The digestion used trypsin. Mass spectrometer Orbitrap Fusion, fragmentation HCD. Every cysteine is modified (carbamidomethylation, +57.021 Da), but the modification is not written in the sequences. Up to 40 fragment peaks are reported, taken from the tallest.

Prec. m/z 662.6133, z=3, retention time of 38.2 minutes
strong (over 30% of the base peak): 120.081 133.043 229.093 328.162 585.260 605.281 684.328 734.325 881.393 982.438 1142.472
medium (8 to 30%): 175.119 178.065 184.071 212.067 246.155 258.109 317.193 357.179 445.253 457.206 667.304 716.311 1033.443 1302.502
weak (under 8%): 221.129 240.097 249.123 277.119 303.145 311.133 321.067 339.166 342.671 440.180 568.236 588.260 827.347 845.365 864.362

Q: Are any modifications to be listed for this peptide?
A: No, none to report.

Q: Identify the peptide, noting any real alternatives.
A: NNVEQVCCTFECQAAR 99%

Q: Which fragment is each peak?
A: 175.119 y1+, 246.155 y2+, 317.193 y3+, 445.253 y4+, 605.281 y5+, 303.145 y5++, 734.325 y6+, 881.393 y7+, 982.438 y8+, 1142.472 y9+, 1302.502 y10+, 229.093 b2+, 328.162 b3+, 457.206 b4+, 585.260 b5+, 684.328 b6+, 588.260 y5-NH3+, 716.311 y6-H2O+, 864.362 y7-NH3+, 212.067 b2-NH3+, 311.133 b3-NH3+, 440.180 b4-NH3+, 568.236 b5-NH3+, 667.304 b6-NH3+, 221.129 int(TF-CO), 240.097 int(EQ-H2O), 249.123 int(TF), 258.109 int(EQ), 277.119 int(FE), 321.067 int(CC), 339.166 int(VEQ-H2O), 357.179 int(VEQ), 120.081 imm. F, 133.043 imm. C(cam)

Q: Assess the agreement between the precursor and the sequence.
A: Theory gives m/z 662.6136; the error is then -0.5 ppm.